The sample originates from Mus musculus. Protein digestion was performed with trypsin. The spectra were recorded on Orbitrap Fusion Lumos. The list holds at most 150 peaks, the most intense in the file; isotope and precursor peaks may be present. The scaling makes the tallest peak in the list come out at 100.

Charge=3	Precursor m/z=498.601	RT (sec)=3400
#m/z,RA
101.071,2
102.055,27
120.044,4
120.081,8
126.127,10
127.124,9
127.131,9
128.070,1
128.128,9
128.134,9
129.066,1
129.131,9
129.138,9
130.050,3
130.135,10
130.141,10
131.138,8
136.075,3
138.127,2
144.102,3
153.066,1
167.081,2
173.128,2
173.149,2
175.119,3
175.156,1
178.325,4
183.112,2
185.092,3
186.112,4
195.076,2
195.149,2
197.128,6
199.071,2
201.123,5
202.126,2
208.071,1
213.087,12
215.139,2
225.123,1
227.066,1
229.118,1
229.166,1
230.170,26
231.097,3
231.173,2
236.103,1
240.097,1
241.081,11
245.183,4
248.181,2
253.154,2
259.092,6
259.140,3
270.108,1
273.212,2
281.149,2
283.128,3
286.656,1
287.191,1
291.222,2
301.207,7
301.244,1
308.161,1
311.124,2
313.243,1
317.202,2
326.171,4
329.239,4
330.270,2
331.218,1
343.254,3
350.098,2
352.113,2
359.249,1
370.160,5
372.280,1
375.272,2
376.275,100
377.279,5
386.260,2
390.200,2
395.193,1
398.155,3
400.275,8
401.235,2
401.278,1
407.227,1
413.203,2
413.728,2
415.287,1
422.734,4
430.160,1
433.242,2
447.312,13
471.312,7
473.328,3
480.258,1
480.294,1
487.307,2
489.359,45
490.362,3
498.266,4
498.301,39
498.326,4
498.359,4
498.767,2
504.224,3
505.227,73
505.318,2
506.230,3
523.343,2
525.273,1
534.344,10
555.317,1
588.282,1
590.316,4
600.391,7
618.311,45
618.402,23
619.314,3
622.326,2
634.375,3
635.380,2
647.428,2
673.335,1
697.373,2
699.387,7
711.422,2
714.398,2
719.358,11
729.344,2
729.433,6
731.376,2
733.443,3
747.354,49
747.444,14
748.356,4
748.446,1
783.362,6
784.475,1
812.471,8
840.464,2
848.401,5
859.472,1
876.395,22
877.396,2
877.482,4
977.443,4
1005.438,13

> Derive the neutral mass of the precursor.
1492.781 Da; that is (m/z − 1.00728) times 3.

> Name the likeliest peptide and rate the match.
[TMT6plex]-CGDLEEELK[TMT6plex]
Estimated confidence: near certain, 99%
Next best: n/a

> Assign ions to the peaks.
102.055: immonium E, 126.127: tag reporter, 127.124: tag reporter, 127.131: tag reporter, 128.128: tag reporter, 128.134: tag reporter, 129.131: tag reporter, 129.138: tag reporter, 130.135: tag reporter, 130.141: tag reporter, 131.138: tag reporter, 201.123: int. DL-CO, 229.118: int. DL, 230.170: cleaved tag, 231.097: int. EE-CO, 231.173: cleaved tag M+1, 241.081: int. EE-H2O, 245.183: y2(2+), 259.092: int. EE, 359.249: y1-NH3, 376.275: y1, 377.279: y1 M+1, 390.200: b2, 489.359: y2, 490.362: y2 M+1, 505.227: b3, 506.230: b3 M+1, 590.316: a4, 600.391: y3-H2O, 618.311: b4, 618.402: y3, 619.314: b4 M+1, 719.358: a5, 729.344: b5-H2O, 729.433: y4-H2O, 747.354: b5, 747.444: y4, 748.356: b5 M+1, 748.446: y4 M+1, 848.401: a6, 876.395: b6, 877.396: b6 M+1, 977.443: a7, 1005.438: b7

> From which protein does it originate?
Tropomyosin beta chain (Tpm2, P58774), residues 190 to 198; it is shared, with other genes numbering 1.

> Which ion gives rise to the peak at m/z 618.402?
The peak at m/z 618.402 is the ion y3, which here means the last 3 residues (ELK), charge 1+.

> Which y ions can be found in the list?
y1, y2, y3 and y4.

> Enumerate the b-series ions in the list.
b2, b3, b4, b5, b6 and b7.